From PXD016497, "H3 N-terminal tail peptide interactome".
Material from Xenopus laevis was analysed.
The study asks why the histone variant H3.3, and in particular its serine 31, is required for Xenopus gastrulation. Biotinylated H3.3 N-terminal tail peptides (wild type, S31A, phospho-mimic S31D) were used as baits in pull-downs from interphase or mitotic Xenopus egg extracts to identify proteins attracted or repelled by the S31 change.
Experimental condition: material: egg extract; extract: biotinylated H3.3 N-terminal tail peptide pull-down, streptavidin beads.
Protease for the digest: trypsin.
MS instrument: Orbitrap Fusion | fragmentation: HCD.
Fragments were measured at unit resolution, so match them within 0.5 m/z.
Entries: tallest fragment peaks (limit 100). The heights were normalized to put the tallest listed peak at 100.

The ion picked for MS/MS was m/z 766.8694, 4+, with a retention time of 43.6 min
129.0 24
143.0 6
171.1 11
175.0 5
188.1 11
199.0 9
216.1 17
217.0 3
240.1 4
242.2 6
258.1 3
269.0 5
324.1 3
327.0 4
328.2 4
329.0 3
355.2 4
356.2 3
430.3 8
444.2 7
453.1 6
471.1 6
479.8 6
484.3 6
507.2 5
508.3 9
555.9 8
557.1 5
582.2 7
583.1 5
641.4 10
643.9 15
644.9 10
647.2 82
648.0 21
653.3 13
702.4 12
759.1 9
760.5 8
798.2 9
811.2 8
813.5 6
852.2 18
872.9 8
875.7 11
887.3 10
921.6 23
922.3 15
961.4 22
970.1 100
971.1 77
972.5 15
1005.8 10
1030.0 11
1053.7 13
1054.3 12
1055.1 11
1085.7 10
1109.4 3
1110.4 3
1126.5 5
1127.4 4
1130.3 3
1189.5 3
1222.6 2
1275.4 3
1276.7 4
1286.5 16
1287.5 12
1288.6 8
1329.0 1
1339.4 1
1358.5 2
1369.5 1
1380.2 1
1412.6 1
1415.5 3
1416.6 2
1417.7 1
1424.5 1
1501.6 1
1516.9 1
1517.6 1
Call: NTASQKEQAPAPPNNTEPHQLNDYLMR
Estimated probability: 99%
Mods: none | Precursor error: +0.5 ppm | Explained intensity: 49% | Backbone bonds with an ion: 13 of 26 | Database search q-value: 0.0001 | From protein: MGC68514 protein (tprg1.L, Q6P416) | Organism: Xenopus laevis | Order taken from the database: N1-T2, A3-Q8, N14-T16, H19-L21, N22-D23, Y24-M26
Assignments: 175.0: y1, 188.1: a2, 199.0: b2-NH3, 216.1: b2, 269.0: b3-H2O, 444.2: b8++, 479.8: b9++, 484.3: b5-H2O, 582.2: y4, 643.9: y10++, 647.2: y16+++, 759.1: y12++ or b7, 811.2: y6, 872.9: y14++, 887.3: b8, 921.6: y15++, 961.4: y16-NH3++ or y16-H2O++, 970.1: y16++, 1005.8: y17++, 1054.3: y18++, 1109.4: b11-NH3, 1126.5: b11, 1189.5: y9, 1286.5: y10, 1287.5: y10 isotope, 1415.5: y11, 1416.6: y11 isotope